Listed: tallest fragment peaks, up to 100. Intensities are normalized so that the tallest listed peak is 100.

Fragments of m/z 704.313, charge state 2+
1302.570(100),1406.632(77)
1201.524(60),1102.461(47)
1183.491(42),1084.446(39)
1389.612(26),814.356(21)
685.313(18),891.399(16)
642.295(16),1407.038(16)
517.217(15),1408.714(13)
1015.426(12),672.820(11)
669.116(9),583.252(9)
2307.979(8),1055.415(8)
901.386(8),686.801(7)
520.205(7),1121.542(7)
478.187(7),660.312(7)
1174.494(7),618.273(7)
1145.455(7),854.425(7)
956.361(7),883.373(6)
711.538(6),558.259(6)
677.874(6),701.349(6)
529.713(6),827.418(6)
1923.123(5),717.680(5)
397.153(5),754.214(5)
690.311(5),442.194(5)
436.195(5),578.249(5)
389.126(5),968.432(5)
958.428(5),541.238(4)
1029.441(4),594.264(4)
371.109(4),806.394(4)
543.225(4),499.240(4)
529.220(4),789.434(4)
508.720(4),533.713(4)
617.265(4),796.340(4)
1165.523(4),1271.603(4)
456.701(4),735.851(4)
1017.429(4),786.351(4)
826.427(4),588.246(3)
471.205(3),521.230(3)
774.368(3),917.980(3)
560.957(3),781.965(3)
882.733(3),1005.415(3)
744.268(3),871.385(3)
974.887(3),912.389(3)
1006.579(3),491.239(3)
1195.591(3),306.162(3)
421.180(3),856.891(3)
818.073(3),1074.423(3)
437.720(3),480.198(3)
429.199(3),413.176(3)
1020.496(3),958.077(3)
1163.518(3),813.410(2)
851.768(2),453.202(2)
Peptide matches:
* GDSEKPAESGGSVTS (99%)
Mods: none
Theoretical neutral mass: 1406.6161 Da
Share of listed intensity explained: 48%
Organism: Rattus norvegicus
Order taken from the database: G1-D2, S3-E4, P6-A7
Labelled peaks: 1302.570 -> b14 | 1201.524 -> b13 | 1102.461 -> b12 | 1183.491 -> b13-H2O | 1084.446 -> b12-H2O | 814.356 -> b8 | 685.313 -> b7 | 891.399 -> y10 | 517.217 -> b5 | 1015.426 -> b11 | 901.386 -> b9 | 618.273 -> y13++ | 883.373 -> b9-H2O | 442.194 -> b9-H2O++ | 389.126 -> b4 | 958.428 -> b10 | 594.264 -> y7 | 371.109 -> b4-H2O | 543.225 -> b12-NH3++ | 796.340 -> b8-H2O | 786.351 -> a8 | 471.205 -> b10-NH3++ | 306.162 -> y3

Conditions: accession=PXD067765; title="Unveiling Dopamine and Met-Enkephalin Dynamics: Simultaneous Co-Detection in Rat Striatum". This one is from Rattus norvegicus. Sample details: material: striatal slice releasate; extract: C18 microbead capture. The peptides went into the measurement without being digested by a protease. Mass spectrometer used: timsTOF Pro 2.